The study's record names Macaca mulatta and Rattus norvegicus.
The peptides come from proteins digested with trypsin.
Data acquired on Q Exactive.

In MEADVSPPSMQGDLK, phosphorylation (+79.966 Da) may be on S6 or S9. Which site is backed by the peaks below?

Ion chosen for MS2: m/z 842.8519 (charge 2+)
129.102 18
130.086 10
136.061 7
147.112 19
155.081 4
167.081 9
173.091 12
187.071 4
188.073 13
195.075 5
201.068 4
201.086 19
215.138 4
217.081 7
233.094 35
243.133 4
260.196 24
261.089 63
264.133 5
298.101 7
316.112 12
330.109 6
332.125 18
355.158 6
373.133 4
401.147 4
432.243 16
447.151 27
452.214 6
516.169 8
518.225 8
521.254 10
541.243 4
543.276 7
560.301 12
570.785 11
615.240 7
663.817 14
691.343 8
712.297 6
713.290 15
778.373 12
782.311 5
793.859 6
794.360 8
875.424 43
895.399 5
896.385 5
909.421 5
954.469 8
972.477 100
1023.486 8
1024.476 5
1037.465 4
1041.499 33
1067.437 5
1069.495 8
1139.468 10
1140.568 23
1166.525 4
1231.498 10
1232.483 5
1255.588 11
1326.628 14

Evidence: y7 at 778.373, y8 at 875.424 and y9 at 972.477. Fits S6. Does not fit S9. Localized to S6: MEADVS(ph)PPSMQGDLK.

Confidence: secure, 99%
Peak labels: y1-H2O 129.102, y1-NH3 130.086, y1 147.112, int EA-CO 173.091, int AD 187.071, int EA 201.086, a2 233.094, y2 260.196, b2 261.089, int EAD-H2O 298.101, int EAD 316.112, b3 332.125, y4 432.243, b4 447.151, y10-H3PO4++ 521.254, int PPSMQ 541.243, y5-NH3 543.276, y5 560.301, y11-H3PO4++ 570.785, b6-H3PO4 615.240, y13-H3PO4++ 663.817, y6 691.343, b7-H3PO4 712.297, y7 778.373, parent-H3PO4++ 793.859, parent-H3PO4++ isotope 794.360, y8 875.424, b9-H3PO4 896.385, y9-H2O 954.469, y9 972.477, y10-H3PO4 1041.499, y10 1139.468, y11-H3PO4 1140.568, y12-H3PO4 1255.588, y13-H3PO4 1326.628